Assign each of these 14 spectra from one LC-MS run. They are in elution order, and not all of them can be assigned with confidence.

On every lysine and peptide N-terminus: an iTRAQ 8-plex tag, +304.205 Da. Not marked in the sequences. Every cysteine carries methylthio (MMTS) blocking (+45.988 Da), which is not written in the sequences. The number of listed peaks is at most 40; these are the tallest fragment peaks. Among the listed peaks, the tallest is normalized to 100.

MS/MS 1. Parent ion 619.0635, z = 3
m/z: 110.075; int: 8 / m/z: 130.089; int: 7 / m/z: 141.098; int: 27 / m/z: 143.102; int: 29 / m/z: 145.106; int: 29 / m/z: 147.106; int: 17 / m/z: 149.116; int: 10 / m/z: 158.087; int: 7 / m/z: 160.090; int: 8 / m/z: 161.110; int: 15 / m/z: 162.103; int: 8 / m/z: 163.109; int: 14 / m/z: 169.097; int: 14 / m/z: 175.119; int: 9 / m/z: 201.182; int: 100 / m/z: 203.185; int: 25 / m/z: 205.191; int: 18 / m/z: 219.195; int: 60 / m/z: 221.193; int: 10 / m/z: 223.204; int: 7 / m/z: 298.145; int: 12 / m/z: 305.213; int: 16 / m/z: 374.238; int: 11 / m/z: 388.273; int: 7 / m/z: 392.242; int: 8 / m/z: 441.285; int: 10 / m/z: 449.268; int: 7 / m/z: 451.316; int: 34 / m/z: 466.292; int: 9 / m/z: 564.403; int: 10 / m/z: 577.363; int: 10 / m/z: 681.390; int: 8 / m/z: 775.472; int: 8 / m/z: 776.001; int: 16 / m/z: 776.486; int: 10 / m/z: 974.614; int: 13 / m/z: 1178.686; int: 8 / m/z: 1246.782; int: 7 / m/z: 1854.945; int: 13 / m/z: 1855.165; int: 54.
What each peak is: 451.32 -> y1 +K, 564.40 -> y2 +L, 974.61 -> y6, 392.24 -> b1 +S, 449.27 -> b2 +G, 441.29 -> b3^2+ +K, 1178.69 -> b6 +PAE, 1855.17 -> precursor, 305.21 -> whole tag
Top hit: SGKPAELLK
Confidence: good, 90%
Close rivals: none close
Calculated monoisotopic mass: 1854.1707 Da; Backbone bonds with an ion: 6 of 8; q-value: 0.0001

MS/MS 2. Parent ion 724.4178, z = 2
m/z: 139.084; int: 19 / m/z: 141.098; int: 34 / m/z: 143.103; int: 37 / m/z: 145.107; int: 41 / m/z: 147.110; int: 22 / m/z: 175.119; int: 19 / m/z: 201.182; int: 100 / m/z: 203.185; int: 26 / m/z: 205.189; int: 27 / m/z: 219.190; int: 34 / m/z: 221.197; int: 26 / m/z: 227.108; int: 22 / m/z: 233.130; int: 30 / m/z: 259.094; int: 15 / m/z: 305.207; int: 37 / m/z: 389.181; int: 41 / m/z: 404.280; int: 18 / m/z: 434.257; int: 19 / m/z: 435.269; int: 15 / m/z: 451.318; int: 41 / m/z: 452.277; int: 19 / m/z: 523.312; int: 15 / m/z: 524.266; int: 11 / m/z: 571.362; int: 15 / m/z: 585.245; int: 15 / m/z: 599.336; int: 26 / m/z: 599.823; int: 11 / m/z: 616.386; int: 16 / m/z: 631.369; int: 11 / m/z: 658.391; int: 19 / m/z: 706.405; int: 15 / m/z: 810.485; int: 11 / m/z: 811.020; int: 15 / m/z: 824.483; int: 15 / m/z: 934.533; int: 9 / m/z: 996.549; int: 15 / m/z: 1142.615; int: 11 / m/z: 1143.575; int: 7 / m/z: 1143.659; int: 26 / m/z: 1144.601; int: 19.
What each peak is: 175.12 -> y1 +R, 616.39 -> y6, 824.48 -> y8 +HA, 996.55 -> y10 +AT, 452.28 -> b1 +F, 523.31 -> b2 +A
Top hit: FATHAAALSVR
Confidence: good, 90%
Close rivals: none close
Calculated monoisotopic mass: 1446.8250 Da; Backbone bonds with an ion: 5 of 10; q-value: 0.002

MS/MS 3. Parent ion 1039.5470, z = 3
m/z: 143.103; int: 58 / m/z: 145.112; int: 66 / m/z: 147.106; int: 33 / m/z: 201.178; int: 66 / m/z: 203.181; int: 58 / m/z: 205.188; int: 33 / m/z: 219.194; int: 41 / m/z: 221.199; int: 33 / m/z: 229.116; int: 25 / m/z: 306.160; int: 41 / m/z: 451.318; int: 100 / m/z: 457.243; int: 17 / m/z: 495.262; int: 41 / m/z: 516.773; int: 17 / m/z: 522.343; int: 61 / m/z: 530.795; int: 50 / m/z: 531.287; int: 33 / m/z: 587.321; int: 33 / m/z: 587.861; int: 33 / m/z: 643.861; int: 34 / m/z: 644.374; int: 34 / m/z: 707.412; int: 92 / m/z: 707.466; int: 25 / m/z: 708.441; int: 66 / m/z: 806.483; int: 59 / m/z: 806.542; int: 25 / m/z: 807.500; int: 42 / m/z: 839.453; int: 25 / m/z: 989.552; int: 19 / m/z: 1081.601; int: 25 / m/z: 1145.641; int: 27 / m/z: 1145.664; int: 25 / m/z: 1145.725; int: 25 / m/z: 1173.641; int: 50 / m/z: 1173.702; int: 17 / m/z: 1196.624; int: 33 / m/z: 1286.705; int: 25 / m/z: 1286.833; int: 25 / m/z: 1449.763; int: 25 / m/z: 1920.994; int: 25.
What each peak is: 451.32 -> y1 +K, 522.34 -> y2 +A, 806.48 -> y5 +VGQ, 495.26 -> b6^2+, 530.80 -> b7^2+ +A, 1173.64 -> b8 +I, 587.32 -> b8^2+, 1286.71 -> b9 +I, 643.86 -> b9^2+, 839.45 -> b12^2+ +YNN, 1920.99 -> b14 +NE
Top hit: TSRPENAIIYNNNEDFQVGQAK
Confidence: good, 90%
Close rivals: none close
Calculated monoisotopic mass: 3115.6148 Da; Backbone bonds with an ion: 9 of 21; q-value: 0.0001

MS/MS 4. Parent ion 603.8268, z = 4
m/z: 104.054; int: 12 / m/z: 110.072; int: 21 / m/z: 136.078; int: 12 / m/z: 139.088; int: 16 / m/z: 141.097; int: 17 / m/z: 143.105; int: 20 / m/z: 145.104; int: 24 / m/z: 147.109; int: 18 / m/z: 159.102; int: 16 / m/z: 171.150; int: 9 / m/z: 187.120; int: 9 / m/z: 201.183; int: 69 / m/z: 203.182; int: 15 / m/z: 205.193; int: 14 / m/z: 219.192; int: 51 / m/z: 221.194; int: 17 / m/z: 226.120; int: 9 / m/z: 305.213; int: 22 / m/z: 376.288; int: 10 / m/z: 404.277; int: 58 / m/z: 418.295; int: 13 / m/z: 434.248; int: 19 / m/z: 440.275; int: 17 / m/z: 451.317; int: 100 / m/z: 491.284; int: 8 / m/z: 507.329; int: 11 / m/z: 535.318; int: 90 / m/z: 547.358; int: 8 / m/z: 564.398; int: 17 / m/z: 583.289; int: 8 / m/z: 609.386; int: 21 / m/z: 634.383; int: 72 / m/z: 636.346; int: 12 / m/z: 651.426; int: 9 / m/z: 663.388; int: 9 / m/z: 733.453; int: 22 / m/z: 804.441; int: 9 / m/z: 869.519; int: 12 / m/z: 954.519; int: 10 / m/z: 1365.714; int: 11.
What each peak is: 451.32 -> y1 +K, 564.40 -> y2 +L, 954.52 -> y6, 404.28 -> b1 +V, 535.32 -> b2 +M, 634.38 -> b3 +V, 733.45 -> b4 +V, 376.29 -> a1, 507.33 -> a2, 104.05 -> imm(M), 110.07 -> imm(H)
Top hit: VMVVVTDGESHDGSMLK
Confidence: good, 90%
Close rivals: none close
Calculated monoisotopic mass: 2411.2650 Da; Backbone bonds with an ion: 7 of 16; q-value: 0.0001

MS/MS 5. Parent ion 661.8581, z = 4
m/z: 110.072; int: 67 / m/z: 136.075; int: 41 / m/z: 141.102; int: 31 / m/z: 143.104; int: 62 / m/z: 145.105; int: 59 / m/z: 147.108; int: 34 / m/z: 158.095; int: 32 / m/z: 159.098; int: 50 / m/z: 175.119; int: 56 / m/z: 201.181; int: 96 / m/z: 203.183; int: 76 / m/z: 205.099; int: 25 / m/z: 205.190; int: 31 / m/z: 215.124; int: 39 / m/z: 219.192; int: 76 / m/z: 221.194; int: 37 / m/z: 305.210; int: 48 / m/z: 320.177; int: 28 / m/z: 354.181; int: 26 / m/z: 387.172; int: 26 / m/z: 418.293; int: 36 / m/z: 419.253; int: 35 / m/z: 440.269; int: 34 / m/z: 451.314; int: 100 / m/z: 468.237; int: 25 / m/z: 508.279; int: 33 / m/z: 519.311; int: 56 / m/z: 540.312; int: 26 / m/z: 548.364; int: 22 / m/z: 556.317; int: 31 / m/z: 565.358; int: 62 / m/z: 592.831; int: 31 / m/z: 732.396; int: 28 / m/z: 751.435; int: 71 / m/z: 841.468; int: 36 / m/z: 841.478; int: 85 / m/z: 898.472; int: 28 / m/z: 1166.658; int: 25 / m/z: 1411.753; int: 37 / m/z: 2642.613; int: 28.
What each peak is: 451.31 -> y1 +K, 565.36 -> y2 +N, 419.25 -> b1 +N, 556.32 -> b2 +H, 841.48 -> b5 +TLA, 592.83 -> b8^2+ +LTE, 320.18 -> b3-18^2+, 519.31 -> b7-18^2+, 1411.75 -> b11-18, 110.07 -> imm(H), 305.21 -> whole tag
Top hit: NHTLALTETGSVFAFGENK
Confidence: good, 90%
Close rivals: none close
Calculated monoisotopic mass: 2643.4118 Da; Backbone bonds with an ion: 6 of 18; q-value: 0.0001

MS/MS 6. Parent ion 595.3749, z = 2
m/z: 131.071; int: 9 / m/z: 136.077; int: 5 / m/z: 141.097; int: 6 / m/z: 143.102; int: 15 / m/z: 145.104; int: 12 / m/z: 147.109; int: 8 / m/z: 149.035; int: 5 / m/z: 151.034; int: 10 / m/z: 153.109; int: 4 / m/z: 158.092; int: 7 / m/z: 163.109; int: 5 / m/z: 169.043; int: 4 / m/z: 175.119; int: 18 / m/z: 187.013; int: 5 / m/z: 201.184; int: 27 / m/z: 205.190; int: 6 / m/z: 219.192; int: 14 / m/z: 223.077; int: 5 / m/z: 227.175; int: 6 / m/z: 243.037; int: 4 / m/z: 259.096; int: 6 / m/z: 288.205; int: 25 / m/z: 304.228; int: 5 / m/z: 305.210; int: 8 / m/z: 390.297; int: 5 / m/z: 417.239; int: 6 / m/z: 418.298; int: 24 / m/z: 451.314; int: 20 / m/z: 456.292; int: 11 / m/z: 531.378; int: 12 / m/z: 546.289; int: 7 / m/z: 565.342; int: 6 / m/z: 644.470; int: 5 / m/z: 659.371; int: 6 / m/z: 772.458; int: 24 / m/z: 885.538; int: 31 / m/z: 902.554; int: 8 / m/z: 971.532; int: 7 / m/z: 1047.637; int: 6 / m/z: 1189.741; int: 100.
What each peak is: 175.12 -> y1 +R, 288.21 -> y2 +L, 417.24 -> y3 +E, 546.29 -> y4 +E, 659.37 -> y5 +L, 772.46 -> y6 +I, 418.30 -> b1 +L, 531.38 -> b2 +I, 644.47 -> b3 +L, 902.55 -> b5 +EE, 158.09 -> y1-17, 390.30 -> a1, 1189.74 -> precursor
Top hit: LILEELR
Confidence: fair, 75%
Close rivals: ILIEELR (speculative, 20%)
Mass alone cannot separate the I and L versions.

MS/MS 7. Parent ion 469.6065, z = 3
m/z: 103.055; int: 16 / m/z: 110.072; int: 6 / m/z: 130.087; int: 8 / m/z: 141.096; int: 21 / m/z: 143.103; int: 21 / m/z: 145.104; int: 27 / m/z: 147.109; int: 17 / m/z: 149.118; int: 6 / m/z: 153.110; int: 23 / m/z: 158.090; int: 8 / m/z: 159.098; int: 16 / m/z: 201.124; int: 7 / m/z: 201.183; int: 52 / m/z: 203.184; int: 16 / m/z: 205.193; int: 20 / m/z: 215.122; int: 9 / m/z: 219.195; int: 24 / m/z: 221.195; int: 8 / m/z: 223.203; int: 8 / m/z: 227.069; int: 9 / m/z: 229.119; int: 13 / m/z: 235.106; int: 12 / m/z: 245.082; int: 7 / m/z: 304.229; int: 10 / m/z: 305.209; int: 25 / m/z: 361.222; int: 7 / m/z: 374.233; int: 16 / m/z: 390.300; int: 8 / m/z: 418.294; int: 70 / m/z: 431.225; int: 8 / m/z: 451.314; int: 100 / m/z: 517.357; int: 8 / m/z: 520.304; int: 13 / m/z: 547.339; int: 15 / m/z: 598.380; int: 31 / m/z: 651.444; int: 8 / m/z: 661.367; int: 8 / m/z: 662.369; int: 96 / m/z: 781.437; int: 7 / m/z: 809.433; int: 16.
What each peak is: 361.22 -> y3 +SVR, 418.29 -> b1 +L, 517.36 -> b2 +V, 158.09 -> y1-17, 390.30 -> a1
Top hit: LVLDWDSVR
Confidence: fair, 80%
Close rivals: none close

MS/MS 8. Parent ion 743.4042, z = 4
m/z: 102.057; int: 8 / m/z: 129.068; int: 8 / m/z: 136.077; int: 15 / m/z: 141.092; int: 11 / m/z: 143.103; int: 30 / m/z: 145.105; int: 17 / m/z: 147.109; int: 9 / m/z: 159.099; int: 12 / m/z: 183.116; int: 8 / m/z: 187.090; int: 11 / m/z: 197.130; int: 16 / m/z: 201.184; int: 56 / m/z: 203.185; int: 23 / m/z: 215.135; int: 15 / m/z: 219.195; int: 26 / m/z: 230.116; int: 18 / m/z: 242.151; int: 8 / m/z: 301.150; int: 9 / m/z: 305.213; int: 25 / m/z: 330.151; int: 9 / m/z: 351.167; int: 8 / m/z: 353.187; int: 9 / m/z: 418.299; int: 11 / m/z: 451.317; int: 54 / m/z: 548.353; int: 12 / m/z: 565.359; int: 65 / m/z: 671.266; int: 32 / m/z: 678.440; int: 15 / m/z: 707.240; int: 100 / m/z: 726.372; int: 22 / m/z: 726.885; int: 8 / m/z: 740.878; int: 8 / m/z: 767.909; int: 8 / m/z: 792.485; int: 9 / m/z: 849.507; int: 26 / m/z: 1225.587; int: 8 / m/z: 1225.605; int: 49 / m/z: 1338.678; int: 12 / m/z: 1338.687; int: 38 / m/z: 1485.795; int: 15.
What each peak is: 451.32 -> y1 +K, 565.36 -> y2 +N, 678.44 -> y3 +I, 792.49 -> y4 +N, 849.51 -> y5 +G, 1225.61 -> b7, 1338.69 -> b8 +L, 767.91 -> b10-18^2+, 1485.80 -> precursor^2+, 301.15 -> internal TQA, 136.08 -> imm(Y), 305.21 -> whole tag
Top hit: ERDVYEELLTQAEIQGNINK
Confidence: good, 90%
Close rivals: none close
Calculated monoisotopic mass: 2969.5919 Da; Backbone bonds with an ion: 7 of 19; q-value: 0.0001

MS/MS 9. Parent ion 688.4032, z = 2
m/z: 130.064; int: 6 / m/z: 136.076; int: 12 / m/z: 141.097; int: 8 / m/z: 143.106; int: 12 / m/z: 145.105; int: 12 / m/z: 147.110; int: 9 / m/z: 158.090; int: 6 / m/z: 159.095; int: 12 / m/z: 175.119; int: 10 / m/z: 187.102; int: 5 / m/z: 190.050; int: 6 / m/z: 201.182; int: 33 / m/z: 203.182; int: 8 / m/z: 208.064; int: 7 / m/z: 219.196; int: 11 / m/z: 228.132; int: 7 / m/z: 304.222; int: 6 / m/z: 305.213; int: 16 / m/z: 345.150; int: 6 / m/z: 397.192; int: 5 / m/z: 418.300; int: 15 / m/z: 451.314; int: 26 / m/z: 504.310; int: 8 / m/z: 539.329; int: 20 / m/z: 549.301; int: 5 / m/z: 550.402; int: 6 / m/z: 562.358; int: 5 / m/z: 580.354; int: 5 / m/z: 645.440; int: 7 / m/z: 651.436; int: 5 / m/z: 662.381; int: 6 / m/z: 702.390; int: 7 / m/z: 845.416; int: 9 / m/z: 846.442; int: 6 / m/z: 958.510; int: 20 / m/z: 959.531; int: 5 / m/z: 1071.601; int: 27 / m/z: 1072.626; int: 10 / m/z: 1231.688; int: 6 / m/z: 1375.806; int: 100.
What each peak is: 175.12 -> y1 +R, 845.42 -> y6, 958.51 -> y7 +L, 418.30 -> b1 +L, 1072.63 -> b6, 158.09 -> y1-17, 1375.81 -> precursor, 305.21 -> whole tag
Top hit: LLNIWQER
Confidence: good, 90%
Close rivals: none close
Calculated monoisotopic mass: 1374.7926 Da; Backbone bonds with an ion: 4 of 7; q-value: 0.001

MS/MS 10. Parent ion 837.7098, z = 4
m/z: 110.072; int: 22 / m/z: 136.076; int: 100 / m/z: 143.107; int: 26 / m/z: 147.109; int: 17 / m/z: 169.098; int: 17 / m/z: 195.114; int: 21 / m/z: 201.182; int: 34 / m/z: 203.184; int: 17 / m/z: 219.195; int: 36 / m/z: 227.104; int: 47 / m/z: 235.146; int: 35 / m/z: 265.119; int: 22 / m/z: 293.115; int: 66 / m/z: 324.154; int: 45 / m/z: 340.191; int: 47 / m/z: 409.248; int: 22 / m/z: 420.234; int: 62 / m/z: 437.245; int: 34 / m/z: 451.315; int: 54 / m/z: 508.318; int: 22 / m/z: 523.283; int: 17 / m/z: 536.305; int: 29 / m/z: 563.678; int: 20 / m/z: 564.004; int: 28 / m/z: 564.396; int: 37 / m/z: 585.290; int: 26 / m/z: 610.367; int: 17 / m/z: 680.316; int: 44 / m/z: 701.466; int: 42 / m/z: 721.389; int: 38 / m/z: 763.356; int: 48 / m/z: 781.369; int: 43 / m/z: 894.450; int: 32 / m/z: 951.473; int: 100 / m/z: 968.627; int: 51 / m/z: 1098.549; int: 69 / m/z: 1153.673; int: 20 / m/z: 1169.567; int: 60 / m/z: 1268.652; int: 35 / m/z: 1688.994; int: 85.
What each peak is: 451.32 -> y1 +K, 564.40 -> y2 +L, 701.47 -> y3 +H, 968.63 -> y6 +PAV, 1688.99 -> y13, 563.68 -> y13^3+, 420.23 -> b1 +D, 680.32 -> b3 +ME, 781.37 -> b4 +T, 894.45 -> b5 +I, 951.47 -> b6 +G, 1098.55 -> b7 +F, 1169.57 -> b8 +A, 1268.65 -> b9 +V, 763.36 -> b4-18, 523.28 -> a2, 169.10 -> internal PA, 195.11 -> internal PP, 324.15 -> internal PPE, 536.31 -> internal PPELV, 110.07 -> imm(H), 136.08 -> imm(Y)
Top hit: DMETIGFAVYEVPPELVGQPAVHLK
Confidence: firm, 99%
Close rivals: none close
Calculated monoisotopic mass: 3346.8097 Da; Backbone bonds with an ion: 13 of 24; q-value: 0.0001

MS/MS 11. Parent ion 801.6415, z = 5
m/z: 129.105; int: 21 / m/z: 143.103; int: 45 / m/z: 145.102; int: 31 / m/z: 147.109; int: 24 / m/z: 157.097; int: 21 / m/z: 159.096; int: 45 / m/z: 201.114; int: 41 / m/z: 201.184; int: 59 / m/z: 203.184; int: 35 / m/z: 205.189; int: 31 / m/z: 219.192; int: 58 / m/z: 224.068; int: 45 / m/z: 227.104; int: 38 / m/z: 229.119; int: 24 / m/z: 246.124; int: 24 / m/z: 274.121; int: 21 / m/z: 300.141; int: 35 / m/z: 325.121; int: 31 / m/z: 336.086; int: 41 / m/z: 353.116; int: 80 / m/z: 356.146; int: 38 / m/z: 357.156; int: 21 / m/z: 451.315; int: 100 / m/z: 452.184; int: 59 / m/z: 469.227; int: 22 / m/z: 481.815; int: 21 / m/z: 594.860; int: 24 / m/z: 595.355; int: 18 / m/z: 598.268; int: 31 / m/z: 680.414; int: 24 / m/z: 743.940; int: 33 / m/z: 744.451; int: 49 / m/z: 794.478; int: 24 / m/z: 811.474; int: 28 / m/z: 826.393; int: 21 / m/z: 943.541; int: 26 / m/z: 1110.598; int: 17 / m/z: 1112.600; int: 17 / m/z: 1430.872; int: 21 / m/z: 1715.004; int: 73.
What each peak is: 451.32 -> y1 +K, 680.41 -> y3 +TQ, 811.47 -> y4 +M, 1110.60 -> y7 +PMA, 481.82 -> b4^2+, 594.86 -> b6^2+ +PE, 743.94 -> b9^2+ +LQG, 1715.00 -> b11 +VE, 356.15 -> internal PEE, 469.23 -> internal PEEL, 598.27 -> internal PEELE
Top hit: KGPAPELQGVEVALAPEELELDPMAMTQK
Confidence: good, 90%
Close rivals: none close
Calculated monoisotopic mass: 4003.1778 Da; Backbone bonds with an ion: 8 of 28; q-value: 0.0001

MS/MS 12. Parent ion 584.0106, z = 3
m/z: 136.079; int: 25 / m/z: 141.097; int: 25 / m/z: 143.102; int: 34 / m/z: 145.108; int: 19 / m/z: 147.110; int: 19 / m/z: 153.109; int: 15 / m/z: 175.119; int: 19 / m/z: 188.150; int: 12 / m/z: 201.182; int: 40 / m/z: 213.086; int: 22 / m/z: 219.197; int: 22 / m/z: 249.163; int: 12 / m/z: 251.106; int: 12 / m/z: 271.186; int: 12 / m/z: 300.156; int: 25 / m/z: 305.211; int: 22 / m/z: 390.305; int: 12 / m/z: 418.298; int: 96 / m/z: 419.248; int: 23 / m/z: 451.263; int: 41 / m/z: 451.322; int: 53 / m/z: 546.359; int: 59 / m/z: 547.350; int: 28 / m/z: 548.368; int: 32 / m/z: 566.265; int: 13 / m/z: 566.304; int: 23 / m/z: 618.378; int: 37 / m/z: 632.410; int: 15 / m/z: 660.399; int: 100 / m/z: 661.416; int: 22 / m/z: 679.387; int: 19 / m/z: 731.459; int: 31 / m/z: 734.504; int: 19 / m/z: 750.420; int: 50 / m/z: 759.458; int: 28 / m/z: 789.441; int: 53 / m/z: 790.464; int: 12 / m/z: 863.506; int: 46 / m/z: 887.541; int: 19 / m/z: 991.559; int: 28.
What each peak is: 175.12 -> y1 +R, 451.26 -> y3 +YL, 566.30 -> y4 +D, 679.39 -> y5 +L, 750.42 -> y6 +A, 863.51 -> y7 +I, 991.56 -> y8 +Q, 418.30 -> b1 +L, 546.36 -> b2 +Q, 660.40 -> b3 +N, 759.46 -> b4 +V, 887.54 -> b5 +Q, 390.31 -> a1, 632.41 -> a3, 300.16 -> internal ALD
Top hit: LQNVQIALDYLR
Confidence: firm, 99%
Close rivals: none close
Calculated monoisotopic mass: 1749.0092 Da; Backbone bonds with an ion: 10 of 11; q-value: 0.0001

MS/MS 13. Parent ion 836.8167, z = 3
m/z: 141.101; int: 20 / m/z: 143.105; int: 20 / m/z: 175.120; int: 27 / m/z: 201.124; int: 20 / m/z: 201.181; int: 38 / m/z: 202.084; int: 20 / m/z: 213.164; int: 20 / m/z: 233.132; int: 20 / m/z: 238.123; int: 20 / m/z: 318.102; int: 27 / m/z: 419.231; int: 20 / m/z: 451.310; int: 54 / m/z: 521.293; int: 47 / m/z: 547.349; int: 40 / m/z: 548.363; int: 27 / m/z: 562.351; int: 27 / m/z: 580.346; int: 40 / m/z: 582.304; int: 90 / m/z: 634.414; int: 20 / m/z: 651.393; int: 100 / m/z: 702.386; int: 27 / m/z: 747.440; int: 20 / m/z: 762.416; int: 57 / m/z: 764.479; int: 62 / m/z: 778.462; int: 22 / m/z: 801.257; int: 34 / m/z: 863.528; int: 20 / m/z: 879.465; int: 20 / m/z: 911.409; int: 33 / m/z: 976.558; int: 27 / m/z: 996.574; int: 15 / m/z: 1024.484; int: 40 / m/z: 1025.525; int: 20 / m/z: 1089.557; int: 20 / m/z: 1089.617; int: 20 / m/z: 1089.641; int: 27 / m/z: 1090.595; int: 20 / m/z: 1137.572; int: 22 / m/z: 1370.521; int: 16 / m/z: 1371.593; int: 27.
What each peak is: 451.31 -> y1 +K, 651.39 -> y3 +AE, 764.48 -> y4 +L, 547.35 -> b2 +LE, 1089.62 -> b7, 562.35 -> y2-18
Top hit: LELSDNIISGGLEVLAEK
Confidence: good, 90%
Close rivals: none close
Calculated monoisotopic mass: 2507.4308 Da; Backbone bonds with an ion: 5 of 17; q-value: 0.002

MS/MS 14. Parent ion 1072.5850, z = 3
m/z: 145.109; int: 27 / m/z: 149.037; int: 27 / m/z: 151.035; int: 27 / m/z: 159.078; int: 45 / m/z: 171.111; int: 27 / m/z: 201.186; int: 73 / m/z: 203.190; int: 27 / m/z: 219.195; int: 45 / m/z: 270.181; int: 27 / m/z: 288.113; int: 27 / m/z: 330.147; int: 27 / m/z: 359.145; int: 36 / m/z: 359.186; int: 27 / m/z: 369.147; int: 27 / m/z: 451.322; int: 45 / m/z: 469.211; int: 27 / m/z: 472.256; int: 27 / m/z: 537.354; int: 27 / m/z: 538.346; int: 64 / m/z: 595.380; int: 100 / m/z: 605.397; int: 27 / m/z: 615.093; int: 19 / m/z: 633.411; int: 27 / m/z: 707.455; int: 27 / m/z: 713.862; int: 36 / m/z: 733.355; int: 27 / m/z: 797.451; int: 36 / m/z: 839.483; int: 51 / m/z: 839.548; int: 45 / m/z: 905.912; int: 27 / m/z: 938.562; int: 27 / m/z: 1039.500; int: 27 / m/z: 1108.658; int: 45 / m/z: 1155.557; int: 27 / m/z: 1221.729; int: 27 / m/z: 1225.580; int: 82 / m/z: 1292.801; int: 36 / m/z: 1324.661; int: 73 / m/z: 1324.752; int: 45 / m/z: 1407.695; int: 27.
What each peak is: 451.32 -> y1 +K, 538.35 -> y2 +S, 595.38 -> y3 +G, 839.48 -> y5 +ML, 938.56 -> y6 +V, 1108.66 -> y8 +GL, 1221.73 -> y9 +L, 1292.80 -> y10 +A, 1225.58 -> b8, 1324.66 -> b9 +V, 1407.70 -> b10-18, 605.40 -> a3, 270.18 -> internal GLV
Top hit: TNLYQDDAVTGEAAGLALGLVMLGSK
Confidence: good, 90%
Close rivals: none close
Calculated monoisotopic mass: 3214.7369 Da; Backbone bonds with an ion: 10 of 25; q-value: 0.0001

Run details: Origin (species): Homo sapiens. Proteolysis was carried out with trypsin. Spectra from TripleTOF 5600.